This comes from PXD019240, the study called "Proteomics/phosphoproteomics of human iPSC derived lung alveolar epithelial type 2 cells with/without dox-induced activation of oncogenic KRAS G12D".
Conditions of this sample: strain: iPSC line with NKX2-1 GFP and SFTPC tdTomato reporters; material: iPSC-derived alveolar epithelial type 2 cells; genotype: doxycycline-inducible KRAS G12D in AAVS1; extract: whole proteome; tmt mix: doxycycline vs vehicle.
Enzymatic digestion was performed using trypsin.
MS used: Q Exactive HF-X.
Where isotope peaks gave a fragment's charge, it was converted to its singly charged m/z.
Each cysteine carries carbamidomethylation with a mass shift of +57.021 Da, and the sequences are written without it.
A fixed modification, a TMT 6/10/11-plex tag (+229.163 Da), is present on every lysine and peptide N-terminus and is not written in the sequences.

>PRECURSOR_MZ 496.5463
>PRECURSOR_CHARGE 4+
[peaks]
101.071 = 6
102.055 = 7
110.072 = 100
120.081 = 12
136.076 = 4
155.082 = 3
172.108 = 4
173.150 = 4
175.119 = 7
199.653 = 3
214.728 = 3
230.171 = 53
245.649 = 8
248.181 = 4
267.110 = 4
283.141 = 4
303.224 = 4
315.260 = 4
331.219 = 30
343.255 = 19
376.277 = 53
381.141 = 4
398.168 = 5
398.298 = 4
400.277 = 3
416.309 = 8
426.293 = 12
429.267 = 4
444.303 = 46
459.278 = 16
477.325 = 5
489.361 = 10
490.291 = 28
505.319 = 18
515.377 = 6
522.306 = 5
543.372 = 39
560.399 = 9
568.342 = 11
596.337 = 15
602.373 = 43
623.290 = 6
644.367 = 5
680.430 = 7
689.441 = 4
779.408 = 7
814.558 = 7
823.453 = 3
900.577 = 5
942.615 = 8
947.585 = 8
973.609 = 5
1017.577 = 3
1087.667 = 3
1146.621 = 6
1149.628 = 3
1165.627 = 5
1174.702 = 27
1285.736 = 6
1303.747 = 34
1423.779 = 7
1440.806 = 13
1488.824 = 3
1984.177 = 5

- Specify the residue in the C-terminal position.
  It is lysine (K).

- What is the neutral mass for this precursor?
  Neutral mass: 1982.156 Da; formula: (m/z − 1.00728) × 4.

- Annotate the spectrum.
  Imm-E at 102.055; Imm-H at 110.072; intact tag at 230.171; int(HE) at 267.110; a1 at 303.224; b1 at 331.219; y1 at 376.277; a2 at 416.309; b2-H2O at 426.293; b2 at 444.303; y2 at 489.361; a3 at 515.377; b3 at 543.372; y3 at 560.399; b4 at 680.430; y4 at 689.441; y7 at 1087.667; y8 at 1174.702; y9-H2O at 1285.736; y9 at 1303.747; b10 at 1423.779; y10 at 1440.806

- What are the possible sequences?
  {"TIVHESERLEALK": 0.99}

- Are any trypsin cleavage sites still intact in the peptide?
  The missed-cleavage count is 1, with no cut after R8.

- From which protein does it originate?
  COP9 signalosome complex subunit 4 (COPS4, Q9BT78), residues 215 to 227.

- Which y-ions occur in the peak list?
  y1, y2, y3, y4, y7, y8, y9 and y10.